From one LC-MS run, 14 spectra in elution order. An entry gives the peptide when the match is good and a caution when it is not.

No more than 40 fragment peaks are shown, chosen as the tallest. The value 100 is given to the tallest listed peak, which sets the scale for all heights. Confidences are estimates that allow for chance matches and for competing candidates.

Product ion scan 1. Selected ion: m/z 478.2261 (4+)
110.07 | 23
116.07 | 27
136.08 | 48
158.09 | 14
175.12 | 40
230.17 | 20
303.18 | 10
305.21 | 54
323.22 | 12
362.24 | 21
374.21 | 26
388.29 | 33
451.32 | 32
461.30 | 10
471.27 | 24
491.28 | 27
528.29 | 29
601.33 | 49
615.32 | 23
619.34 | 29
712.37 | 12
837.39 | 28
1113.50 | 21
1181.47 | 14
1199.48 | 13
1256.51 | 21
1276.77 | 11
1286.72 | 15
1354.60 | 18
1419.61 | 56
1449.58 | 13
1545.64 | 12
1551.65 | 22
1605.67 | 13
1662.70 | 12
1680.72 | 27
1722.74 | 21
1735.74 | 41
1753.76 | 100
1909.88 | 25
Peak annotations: nothing assigned
Likeliest peptide: no reliable match
Neutral mass: 1908.875 Da

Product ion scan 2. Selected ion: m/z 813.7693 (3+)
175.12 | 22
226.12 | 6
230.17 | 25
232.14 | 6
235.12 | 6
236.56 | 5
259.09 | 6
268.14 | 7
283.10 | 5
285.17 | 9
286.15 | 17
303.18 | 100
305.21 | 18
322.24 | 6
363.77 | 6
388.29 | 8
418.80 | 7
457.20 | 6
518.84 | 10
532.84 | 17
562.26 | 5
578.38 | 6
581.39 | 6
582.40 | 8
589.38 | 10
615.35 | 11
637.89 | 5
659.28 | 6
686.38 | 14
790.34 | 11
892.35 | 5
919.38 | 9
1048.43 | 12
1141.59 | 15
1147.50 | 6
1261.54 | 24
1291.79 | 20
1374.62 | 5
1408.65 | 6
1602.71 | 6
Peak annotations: 175.12 [y1] | 259.09 [internal EE] | 285.17 [y2-H2O] | 286.15 [y2-NH3] | 303.18 [y2] | 305.21 [cleaved tag] | 418.80 [b2(2+)] | 532.84 [b4(2+)] | 562.26 [y5] | 589.38 [b5(2+)] | 637.89 [b6-NH3(2+)] | 659.28 [y6-NH3] | 790.34 [y7] | 919.38 [y8] | 1048.43 [y9] | 1147.50 [y10] | 1261.54 [y11] | 1291.79 [b6] | 1374.62 [y12] | 1602.71 [y14]
Likeliest peptide: (tmtpro)-K(tmtpro)VNNLNVEENNSGDQR at M+1
Confidence in the match: secure, 99%
Share of listed intensity explained: 65%; Neutral mass: 2438.286 Da (M+1 peak); Residues the ladder does not order: K1-V2, S12-D14

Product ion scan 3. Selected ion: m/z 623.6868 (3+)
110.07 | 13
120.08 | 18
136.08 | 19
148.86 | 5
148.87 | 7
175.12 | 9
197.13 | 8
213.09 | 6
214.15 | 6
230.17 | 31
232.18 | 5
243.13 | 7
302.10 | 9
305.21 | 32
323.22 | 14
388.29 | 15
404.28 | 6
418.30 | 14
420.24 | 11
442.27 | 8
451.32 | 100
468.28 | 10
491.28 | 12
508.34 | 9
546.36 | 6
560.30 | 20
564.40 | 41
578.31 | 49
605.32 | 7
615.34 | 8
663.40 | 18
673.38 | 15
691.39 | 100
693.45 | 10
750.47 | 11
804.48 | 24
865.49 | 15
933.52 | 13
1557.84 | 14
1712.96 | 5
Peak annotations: 243.13 [internal IE] | 302.10 [internal N(deam)GE] | 305.21 [cleaved tag] | 420.24 [b1] | 451.32 [y1] | 491.28 [b2] | 560.30 [b3-H2O] | 564.40 [y2] | 578.31 [b3] | 663.40 [a4] | 673.38 [b4-H2O] | 691.39 [b4] | 693.45 [y3] | 750.47 [y4] | 804.48 [b5] | 865.49 [y5] | 933.52 [b6]
Likeliest peptide: (tmtpro)-DASLIEAN(deam)GELK(tmtpro)
Confidence in the match: secure, 99%
Share of listed intensity explained: 67%; Neutral mass: 1868.039 Da; Residues the ladder does not order: none

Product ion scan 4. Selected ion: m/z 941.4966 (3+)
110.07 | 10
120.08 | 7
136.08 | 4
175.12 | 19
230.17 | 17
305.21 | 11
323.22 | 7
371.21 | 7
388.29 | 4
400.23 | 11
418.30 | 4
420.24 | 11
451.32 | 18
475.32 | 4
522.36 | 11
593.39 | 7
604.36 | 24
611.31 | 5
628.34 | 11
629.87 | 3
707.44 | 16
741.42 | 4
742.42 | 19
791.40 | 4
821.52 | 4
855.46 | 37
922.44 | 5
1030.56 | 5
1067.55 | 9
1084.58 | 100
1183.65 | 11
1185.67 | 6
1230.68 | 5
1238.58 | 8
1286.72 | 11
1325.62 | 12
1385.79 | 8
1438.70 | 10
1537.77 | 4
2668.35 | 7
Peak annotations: nothing assigned
Likeliest peptide: unassigned
Neutral mass: 2821.468 Da

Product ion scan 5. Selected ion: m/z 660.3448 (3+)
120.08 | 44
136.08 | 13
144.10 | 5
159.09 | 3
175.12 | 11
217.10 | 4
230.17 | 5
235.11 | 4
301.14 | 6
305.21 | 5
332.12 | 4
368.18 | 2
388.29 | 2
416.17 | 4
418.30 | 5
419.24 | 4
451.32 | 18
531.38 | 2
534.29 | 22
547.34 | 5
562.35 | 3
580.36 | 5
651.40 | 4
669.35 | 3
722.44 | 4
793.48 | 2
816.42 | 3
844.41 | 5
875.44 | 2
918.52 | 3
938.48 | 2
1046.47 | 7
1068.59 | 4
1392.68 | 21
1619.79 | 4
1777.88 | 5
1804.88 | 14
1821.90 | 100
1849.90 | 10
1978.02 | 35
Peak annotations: nothing assigned
Likeliest peptide: no reliable match
Neutral mass: 1978.013 Da

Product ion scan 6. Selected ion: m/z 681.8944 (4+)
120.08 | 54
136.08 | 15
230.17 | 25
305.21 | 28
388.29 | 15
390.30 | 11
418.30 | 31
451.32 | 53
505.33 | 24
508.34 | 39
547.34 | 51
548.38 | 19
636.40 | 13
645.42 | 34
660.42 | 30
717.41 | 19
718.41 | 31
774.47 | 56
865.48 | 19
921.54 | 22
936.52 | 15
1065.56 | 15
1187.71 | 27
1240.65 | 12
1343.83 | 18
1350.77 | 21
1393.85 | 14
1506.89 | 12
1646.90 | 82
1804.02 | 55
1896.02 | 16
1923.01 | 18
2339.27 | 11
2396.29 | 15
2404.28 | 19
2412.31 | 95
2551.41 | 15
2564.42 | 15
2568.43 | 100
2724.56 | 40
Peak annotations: 120.08 [F immonium] | 136.08 [Y immonium] | 305.21 [cleaved tag] | 390.30 [a1] | 418.30 [b1] | 451.32 [y1] | 547.34 [b2] | 548.38 [y2] | 645.42 [y3] | 660.42 [b3] | 774.47 [b4] | 921.54 [b5] | 1240.65 [b8] | 1804.02 [y10] | 2724.56 [precursor]
Likeliest peptide: (tmtpro)-IEINFPAEYPFK(tmtpro)PPK(tmtpro), carrying a sodium ion in place of a proton (+21.982 Da) at an undetermined site
Confidence in the match: probable, 90%
Neutral mass: 2723.548 Da

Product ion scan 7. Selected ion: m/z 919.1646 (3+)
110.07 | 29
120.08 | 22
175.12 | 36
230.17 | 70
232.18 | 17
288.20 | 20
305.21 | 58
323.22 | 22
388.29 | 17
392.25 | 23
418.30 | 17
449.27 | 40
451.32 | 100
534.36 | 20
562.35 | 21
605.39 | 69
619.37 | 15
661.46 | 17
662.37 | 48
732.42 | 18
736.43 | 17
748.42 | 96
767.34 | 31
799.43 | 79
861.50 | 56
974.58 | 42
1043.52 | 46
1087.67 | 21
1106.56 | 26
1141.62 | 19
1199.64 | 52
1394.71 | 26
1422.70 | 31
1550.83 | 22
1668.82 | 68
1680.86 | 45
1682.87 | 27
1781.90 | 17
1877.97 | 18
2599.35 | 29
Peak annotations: 305.21 [cleaved tag] | 392.25 [b1] | 449.27 [b2] | 451.32 [y1] | 534.36 [a3] | 562.35 [b3] | 605.39 [y3] | 619.37 [b4] | 736.43 [y4] | 748.42 [b5] | 861.50 [b6] | 974.58 [b7] | 1087.67 [b8] | 1668.82 [y13] | 1781.90 [y14] | 1877.97 [y15-NH3]
Likeliest peptide: (tmtpro)-SGLGELILPENEPGSSIMPGK(tmtpro) with a sodium ion in place of a proton (+21.982 Da) (unlocalised)
Confidence in the match: probable, 90%
Neutral mass: 2754.472 Da

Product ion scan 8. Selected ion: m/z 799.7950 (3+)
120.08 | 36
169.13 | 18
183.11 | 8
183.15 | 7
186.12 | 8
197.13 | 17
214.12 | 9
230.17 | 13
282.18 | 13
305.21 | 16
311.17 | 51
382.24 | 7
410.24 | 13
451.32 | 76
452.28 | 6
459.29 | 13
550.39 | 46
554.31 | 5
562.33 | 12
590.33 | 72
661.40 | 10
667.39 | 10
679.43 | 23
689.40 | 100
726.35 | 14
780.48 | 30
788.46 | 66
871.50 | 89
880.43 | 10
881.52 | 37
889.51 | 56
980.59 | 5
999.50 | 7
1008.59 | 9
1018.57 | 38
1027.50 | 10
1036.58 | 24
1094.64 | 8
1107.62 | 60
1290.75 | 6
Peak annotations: 120.08 [F immonium] | 169.13 [internal PV-CO] | 186.12 [internal VN-CO] | 197.13 [internal PV] | 214.12 [internal VN] | 305.21 [cleaved tag] | 311.17 [internal PVN] | 410.24 [internal PVNV] | 451.32 [y1] | 459.29 [b2] | 550.39 [y2] | 562.33 [a3] | 590.33 [b3] | 661.40 [a4] | 679.43 [y3] | 689.40 [b4] | 780.48 [y4] | 788.46 [b5] | 871.50 [b6-H2O] | 881.52 [y5] | 889.51 [b6] | 980.59 [y6] | 1008.59 [a7] | 1018.57 [b7-H2O] | 1036.58 [b7] | 1094.64 [y7] | 1107.62 [b8] | 1290.75 [y9]
Likeliest peptide: (tmtpro)-PGMVVTFAPVNVTTEVK(tmtpro)
Confidence in the match: secure, 99%
Share of listed intensity explained: 90%; Neutral mass: 2396.363 Da; Residues the ladder does not order: P1-G2, P9-V10

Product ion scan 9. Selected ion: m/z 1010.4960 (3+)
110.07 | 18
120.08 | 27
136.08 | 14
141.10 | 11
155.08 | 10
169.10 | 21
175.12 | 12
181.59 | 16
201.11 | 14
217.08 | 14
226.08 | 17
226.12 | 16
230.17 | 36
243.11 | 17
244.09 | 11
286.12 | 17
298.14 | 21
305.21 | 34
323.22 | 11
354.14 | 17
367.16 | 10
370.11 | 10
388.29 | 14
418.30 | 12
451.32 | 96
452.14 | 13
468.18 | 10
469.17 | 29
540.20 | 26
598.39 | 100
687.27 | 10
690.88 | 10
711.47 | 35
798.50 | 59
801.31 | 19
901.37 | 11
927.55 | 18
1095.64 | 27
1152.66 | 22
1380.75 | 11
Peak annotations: 120.08 [F immonium] | 141.10 [internal PA-CO] | 155.08 [internal GP] | 169.10 [internal PA] | 217.08 [internal TD] | 226.08 [b2-NH3] | 226.12 [internal GPA] | 243.11 [b2] | 244.09 [internal QD] | 286.12 [internal PMG] | 298.14 [internal PAE] | 305.21 [cleaved tag] | 354.14 [b3-NH3] | 451.32 [y1] | 468.18 [b4-H2O] | 469.17 [b4-NH3] | 540.20 [b5-NH3] | 598.39 [y2] | 687.27 [b6-NH3] | 690.88 [y10(2+)] | 711.47 [y3] | 798.50 [y4] | 801.31 [b7-H2O] | 901.37 [b8-NH3] | 927.55 [y5] | 1095.64 [y7] | 1152.66 [y8] | 1380.75 [y10]
Likeliest peptide: QNQDAFDVIITDSSDPMGPAESLFK(tmtpro)
Confidence in the match: probable, 90%
Share of listed intensity explained: 80%; Neutral mass: 3028.466 Da; Residues the ladder does not order: Q1-N2, Q3-D15, P16-M17, P19-A20

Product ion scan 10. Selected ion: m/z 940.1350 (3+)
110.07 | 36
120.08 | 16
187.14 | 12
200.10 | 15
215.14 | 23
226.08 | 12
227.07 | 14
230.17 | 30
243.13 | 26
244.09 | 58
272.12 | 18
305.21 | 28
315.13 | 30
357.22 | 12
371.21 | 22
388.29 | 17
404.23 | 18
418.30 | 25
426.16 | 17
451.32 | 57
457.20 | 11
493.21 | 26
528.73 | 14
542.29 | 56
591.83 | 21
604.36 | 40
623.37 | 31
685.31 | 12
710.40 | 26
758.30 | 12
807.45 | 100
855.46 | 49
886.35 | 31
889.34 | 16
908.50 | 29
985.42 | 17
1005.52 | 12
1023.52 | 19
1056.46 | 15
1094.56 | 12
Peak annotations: 200.10 [internal QA] | 215.14 [internal EI-CO] | 226.08 [b2-H2O] | 227.07 [b2-NH3] | 243.13 [internal EI] | 244.09 [b2] | 272.12 [internal AAE] | 305.21 [cleaved tag] | 315.13 [b3] | 404.23 [y5(2+)] | 426.16 [b4-NH3] | 451.32 [y1] | 457.20 [internal QAQE] | 623.37 [y3] | 710.40 [y4] | 758.30 [b7] | 807.45 [y5] | 886.35 [b8] | 908.50 [y6] | 985.42 [b9] | 1005.52 [y7-H2O] | 1023.52 [y7] | 1056.46 [b10] | 1094.56 [y8]
Likeliest peptide: DQAQEDAQVAAEILEIADTPSGDK(tmtpro)
Confidence in the match: secure, 99%
Share of listed intensity explained: 61%; Neutral mass: 2817.383 Da; Residues the ladder does not order: D1-Q2, Q4-A7, A11-I16, G22-D23

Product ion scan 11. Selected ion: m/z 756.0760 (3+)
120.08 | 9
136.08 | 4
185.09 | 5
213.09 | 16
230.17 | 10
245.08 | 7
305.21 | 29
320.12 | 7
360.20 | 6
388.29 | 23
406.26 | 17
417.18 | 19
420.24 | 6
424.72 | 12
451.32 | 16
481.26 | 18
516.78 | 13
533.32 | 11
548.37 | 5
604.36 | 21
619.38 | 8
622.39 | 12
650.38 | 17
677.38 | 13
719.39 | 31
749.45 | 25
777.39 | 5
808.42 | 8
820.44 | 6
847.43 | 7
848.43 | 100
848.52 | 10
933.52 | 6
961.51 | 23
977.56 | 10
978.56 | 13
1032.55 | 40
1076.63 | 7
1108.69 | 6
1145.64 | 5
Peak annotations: 245.08 [internal DE] | 305.21 [cleaved tag] | 420.24 [b1] | 451.32 [y1] | 533.32 [b2] | 604.36 [b3] | 677.38 [y3] | 719.39 [b4] | 808.42 [y4] | 820.44 [a5] | 848.43 [b5] | 933.52 [a6] | 961.51 [b6] | 1032.55 [b7] | 1145.64 [b8]
Likeliest peptide: (tmtpro)-DLADELALVDVMED(-h2o)K(tmtpro)
Confidence in the match: favoured, 75%
Next best: (tmtpro)-DLADELALVDVME(-h2o)DK(tmtpro) [outside chance, 10%]
Same sequence; the site is what is uncertain.
Neutral mass: 2265.206 Da

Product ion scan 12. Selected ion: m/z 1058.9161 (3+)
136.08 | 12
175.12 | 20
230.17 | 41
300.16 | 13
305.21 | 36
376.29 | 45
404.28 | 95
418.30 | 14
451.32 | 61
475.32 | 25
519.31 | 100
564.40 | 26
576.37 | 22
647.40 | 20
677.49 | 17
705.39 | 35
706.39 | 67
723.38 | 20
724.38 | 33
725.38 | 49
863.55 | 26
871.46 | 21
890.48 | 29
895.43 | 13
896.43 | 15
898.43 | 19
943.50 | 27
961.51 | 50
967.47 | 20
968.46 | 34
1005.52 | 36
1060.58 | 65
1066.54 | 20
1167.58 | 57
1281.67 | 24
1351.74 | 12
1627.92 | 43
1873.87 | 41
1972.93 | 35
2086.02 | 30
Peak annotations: 300.16 [internal IGE] | 305.21 [cleaved tag] | 376.29 [a1] | 404.28 [b1] | 451.32 [y1] | 475.32 [b2] | 564.40 [y2] | 576.37 [b3] | 647.40 [b4] | 677.49 [y3] | 863.55 [y5] | 890.48 [b6] | 1005.52 [b7] | 1873.87 [b16] | 1972.93 [b17] | 2086.02 [b18]
Likeliest peptide: (tmtpro)-VATAQDDITGDGTTSNVLIIGELLK(tmtpro) plus a sodium ion in place of a proton (+21.982 Da), site not determined
Confidence in the match: probable, 90%
Neutral mass: 3173.726 Da

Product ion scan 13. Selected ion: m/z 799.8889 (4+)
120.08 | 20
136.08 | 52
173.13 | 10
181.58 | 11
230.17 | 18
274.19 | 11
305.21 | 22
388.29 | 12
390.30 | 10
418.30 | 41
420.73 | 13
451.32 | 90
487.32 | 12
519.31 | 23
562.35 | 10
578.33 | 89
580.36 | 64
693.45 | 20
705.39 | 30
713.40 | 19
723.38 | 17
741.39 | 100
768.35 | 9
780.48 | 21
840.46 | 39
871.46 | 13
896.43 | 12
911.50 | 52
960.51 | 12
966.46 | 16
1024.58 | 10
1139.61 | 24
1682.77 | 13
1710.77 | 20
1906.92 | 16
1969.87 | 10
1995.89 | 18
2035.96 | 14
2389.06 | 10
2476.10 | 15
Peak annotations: 120.08 [F immonium] | 136.08 [Y immonium] | 305.21 [cleaved tag] | 390.30 [a1] | 418.30 [b1] | 451.32 [y1] | 562.35 [y2-H2O] | 578.33 [b2] | 580.36 [y2] | 693.45 [y3] | 713.40 [a3] | 723.38 [b3-H2O] | 741.39 [b3] | 780.48 [y4] | 840.46 [b4] | 911.50 [b5] | 1024.58 [b6] | 1139.61 [b7] | 1682.77 [a11] | 1710.77 [b11] | 1995.89 [b14-H2O]
Likeliest peptide: (tmtpro)-LC(cam)YVALDFEQEMATAASSSSLEK(tmtpro) and a calcium ion in place of two protons (+37.947 Da), position not fixed by the fragments
Confidence in the match: probable, 90%
Neutral mass: 3195.526 Da

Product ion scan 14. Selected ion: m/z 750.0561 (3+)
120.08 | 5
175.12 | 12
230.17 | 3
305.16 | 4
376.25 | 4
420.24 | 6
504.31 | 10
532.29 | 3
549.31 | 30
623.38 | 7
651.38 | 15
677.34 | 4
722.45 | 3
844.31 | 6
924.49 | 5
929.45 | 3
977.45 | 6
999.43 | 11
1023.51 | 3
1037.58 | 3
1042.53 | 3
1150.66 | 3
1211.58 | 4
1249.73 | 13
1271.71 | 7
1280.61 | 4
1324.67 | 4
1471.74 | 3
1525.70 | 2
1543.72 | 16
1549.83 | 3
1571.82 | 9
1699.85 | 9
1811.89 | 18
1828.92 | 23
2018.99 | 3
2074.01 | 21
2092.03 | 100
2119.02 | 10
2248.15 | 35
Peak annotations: 120.08 [F immonium] | 175.12 [y1] | 305.16 [y2-NH3] | 420.24 [b1] | 532.29 [y4-NH3] | 549.31 [y4] | 677.34 [b3] | 924.49 [y7] | 999.43 [b6] | 1037.58 [y8] | 1150.66 [y9] | 1211.58 [b8] | 1249.73 [y10] | 1324.67 [b9] | 1471.74 [b10] | 1571.82 [y13] | 1699.85 [b12] | 1811.89 [y15-NH3] | 1828.92 [y15] | 2248.15 [precursor]
Likeliest peptide: (tmtpro)-DQEGQDVLLFIDNIFR, carrying a sodium ion in place of a proton (+21.982 Da) at an undetermined site
Confidence in the match: probable, 90%
Neutral mass: 2247.146 Da

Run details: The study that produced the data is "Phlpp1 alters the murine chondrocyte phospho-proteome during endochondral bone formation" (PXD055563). The sample originates from Mus musculus. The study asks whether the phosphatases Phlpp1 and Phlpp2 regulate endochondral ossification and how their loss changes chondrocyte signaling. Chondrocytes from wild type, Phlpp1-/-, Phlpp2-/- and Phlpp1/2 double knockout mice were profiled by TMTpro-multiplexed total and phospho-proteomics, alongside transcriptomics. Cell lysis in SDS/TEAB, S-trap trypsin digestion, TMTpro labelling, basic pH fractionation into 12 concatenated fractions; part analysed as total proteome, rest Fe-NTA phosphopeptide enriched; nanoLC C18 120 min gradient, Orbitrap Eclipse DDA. Experimental condition: material: chondrocytes; extract: total protein (unenriched); fraction: 05. Digestion protease: trypsin.